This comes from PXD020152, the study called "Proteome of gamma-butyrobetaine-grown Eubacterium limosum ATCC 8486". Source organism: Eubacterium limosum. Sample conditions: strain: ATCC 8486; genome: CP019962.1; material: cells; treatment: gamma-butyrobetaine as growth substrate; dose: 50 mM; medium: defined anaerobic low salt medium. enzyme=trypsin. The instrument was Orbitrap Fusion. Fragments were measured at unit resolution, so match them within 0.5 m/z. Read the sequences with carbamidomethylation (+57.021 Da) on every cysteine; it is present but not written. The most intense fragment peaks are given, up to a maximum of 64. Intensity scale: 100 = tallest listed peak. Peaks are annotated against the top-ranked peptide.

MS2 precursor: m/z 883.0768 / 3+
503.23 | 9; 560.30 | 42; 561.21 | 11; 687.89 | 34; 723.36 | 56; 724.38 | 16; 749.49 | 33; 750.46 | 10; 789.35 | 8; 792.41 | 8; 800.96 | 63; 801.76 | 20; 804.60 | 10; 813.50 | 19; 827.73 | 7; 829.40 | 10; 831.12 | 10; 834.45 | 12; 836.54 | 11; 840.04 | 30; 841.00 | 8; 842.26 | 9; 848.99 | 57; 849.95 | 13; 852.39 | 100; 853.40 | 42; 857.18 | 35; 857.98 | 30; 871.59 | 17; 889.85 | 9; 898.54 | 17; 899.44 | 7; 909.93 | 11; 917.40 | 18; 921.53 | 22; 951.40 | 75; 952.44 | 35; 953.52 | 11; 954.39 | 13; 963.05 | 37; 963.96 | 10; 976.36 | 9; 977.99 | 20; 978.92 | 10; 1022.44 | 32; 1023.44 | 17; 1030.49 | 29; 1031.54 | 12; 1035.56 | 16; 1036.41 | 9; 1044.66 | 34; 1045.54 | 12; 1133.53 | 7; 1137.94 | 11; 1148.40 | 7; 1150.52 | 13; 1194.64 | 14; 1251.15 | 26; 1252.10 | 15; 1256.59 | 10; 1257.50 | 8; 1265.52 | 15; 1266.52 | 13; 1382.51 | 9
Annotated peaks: 503.23: y4, 560.30: y5 +G, 723.36: y6 +Y, 852.39: y7 +E, 951.40: y8 +V, 1022.44: y9 +A, 1150.52: y10 +Q, 1265.52: y11 +D, 836.54: y15++, 909.93: y16++ +F, 829.40: b8, 976.36: b9 +F, 1148.40: b11 +GD, 1382.51: b13 +AY, 749.49: b14++ +D, 813.50: b15++ +Q, 848.99: b16++ +A, 898.54: b17++ +V, 963.05: b18++ +E, 1044.66: b19++ +Y, 1251.15: b23++, 1133.53: y10-NH3, 1035.56: b19-H2O++, 1194.64: b22++ or y22-H2O++, 561.21: y5 isotope, 724.38: y6 isotope, 853.40: y7 isotope, 952.44: y8 isotope, 1023.44: y9 isotope, 1266.52: y11 isotope
Possible peptides: {"IKDGAQDTFGDAYDQAVEYGENLK": 0.99}
Mods: none
Share of listed intensity explained: 59%
Bonds covered: 12 of 23
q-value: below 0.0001
Observed mass: 2646.209 Da
Order not fixed by the main ion series: I1-T8, G10-D11, A12-Y13, E21-L23